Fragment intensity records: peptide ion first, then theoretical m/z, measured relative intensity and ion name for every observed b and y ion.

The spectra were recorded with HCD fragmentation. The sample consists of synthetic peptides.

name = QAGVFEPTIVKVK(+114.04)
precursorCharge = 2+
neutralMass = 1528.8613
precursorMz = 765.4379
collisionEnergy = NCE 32
m/z  intensidade (%)  atribuição
200.103  24  b2
257.124  22  b3
261.156  21  y1
356.193  18  b4
360.224  18  y2
449.790  11  y7^2
488.319  60  y3
503.261  6  b5
587.388  30  y4
700.472  12  y5
801.519  6  y6
898.572  100  y7
1027.615  25  y8
1174.683  39  y9
1330.773  13  y11

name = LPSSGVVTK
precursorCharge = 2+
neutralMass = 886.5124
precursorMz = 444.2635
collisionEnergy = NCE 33
m/z  intensidade (%)  atribuição
147.113  12  y1
211.144  8  b2
248.160  20  y2
347.229  14  y3
387.721  100  y8^2
446.297  2  y4
503.319  8  y5
541.298  2  b6
590.351  27  y6
677.383  80  y7
774.436  31  y8

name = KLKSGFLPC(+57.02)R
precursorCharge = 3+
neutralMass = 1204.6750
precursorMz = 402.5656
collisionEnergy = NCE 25
m/z  intensidade (%)  atribuição
175.119  3  y1
216.605  29  y3^2
242.186  2  b2
273.147  4  y4^2
331.205  3  b6^2
335.150  4  y2
370.281  1  b3
387.747  11  b7^2
432.202  100  y3
482.755  2  y8^2
539.297  6  y9^2
545.286  5  y4
661.403  6  b6
774.487  3  b7
836.408  2  y7

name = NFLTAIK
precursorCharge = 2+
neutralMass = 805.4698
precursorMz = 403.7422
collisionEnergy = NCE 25
m/z  intensidade (%)  atribuição
147.113  18  y1
260.197  10  y2
262.119  18  b2
273.186  2  y5^2
331.234  13  y3
346.721  7  y6^2
375.203  8  b3
432.282  67  y4
545.366  100  y5
692.434  17  y6

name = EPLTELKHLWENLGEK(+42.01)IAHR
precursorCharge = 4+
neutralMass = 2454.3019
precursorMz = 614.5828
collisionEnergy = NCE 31
m/z  intensidade (%)  atribuição
156.593  4  y2^2
175.119  23  y1
192.111  6  y3^2
227.103  1  b2
248.653  8  y4^2
312.178  23  y2
333.706  22  y5^2
383.215  100  y3
398.227  6  y6^2
426.738  17  y7^2
441.234  2  b4
483.280  11  y8^2
496.299  74  y4
503.272  4  y12^3
540.301  14  y9^2
548.958  9  y13^3
591.657  5  y14^3
604.823  23  y10^2
624.343  2  b10^2
629.351  17  y15^3
666.405  36  y5
672.366  16  y16^3
688.864  1  b11^2
697.862  42  y11^2
706.048  45  y17^3
743.743  21  y18^3
745.886  2  b12^2
754.404  12  y12^2
795.447  17  y6
822.934  23  y13^2
852.469  51  y7
895.460  35  b15^2
943.523  4  y15^2
965.553  7  y8
1079.596  8  y9
1208.638  4  y10
1394.718  1  y11

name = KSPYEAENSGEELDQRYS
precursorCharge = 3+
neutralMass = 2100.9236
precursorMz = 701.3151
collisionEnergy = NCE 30
m/z  intensidade (%)  atribuição
106.050  5  y1
216.134  11  b2
269.113  10  y2
391.196  8  y6^2
403.190  2  b7^2
425.214  21  y3
460.211  2  b8^2
476.250  7  b4
503.727  5  b9^2
532.238  3  b10^2
553.273  81  y4
596.759  8  b11^2
605.293  16  b5
661.281  4  b12^2
668.300  100  y5
676.330  15  b6
781.384  57  y6
805.373  19  b7
910.427  44  y7
917.416  14  b16^2
919.416  13  b8
1006.448  8  b9
1039.469  10  y8
1063.469  15  b10
1096.491  13  y9
1183.523  4  y10
1192.512  12  b11
1321.554  11  b12

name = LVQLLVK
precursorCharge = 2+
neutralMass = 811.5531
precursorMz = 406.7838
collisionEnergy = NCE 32
m/z  intensidade (%)  atribuição
147.113  83  y1
213.160  48  b2
246.181  68  y2
341.218  55  b3
350.242  2  y6^2
359.265  60  y3
454.302  40  b4
472.349  44  y4
600.408  100  y5
699.476  63  y6

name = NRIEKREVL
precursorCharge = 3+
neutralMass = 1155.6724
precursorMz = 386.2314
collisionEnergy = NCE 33
m/z  intensidade (%)  atribuição
132.102  38  y1
231.170  3  y2
271.151  28  b2
322.708  4  y5^2
384.235  13  b3
399.241  41  b6^2
443.771  1  y7^2
463.762  100  b7^2
513.296  44  b8^2
516.314  13  y4
521.822  5  y8^2
641.373  5  b5
644.409  10  y5
773.452  5  y6

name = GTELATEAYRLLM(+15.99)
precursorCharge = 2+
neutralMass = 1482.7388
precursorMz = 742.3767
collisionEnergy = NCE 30
m/z  intensidade (%)  atribuição
159.076  16  b2
166.053  36  y1
279.137  17  y2
288.119  50  b3
392.221  5  y3
401.203  19  b4
472.240  12  b5
506.760  3  y8^2
546.770  6  b10^2
548.323  22  y4
573.288  6  b6
603.312  1  b11^2
711.386  36  y5
773.368  2  b8
782.423  50  y6
911.466  44  y7
936.431  2  b9
1012.513  100  y8
1083.550  73  y9
1092.532  12  b10
1196.634  15  y10
1205.616  14  b11
1318.700  15  b12
1325.677  2  y11

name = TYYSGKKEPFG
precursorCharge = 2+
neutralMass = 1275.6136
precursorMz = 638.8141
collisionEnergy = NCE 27
m/z  intensidade (%)  atribuição
223.108  10  y2
265.118  70  b2
320.160  35  y3
381.711  2  y7^2
425.227  11  y8^2
428.182  12  b3
449.203  3  y4
506.759  100  y9^2
515.214  2  b4
527.764  5  b9^2
577.298  12  y5
588.290  34  y10^2
601.298  14  b10^2
705.393  4  y6
762.414  26  y7
828.425  5  b7
849.446  56  y8
957.468  28  b8
1012.510  81  y9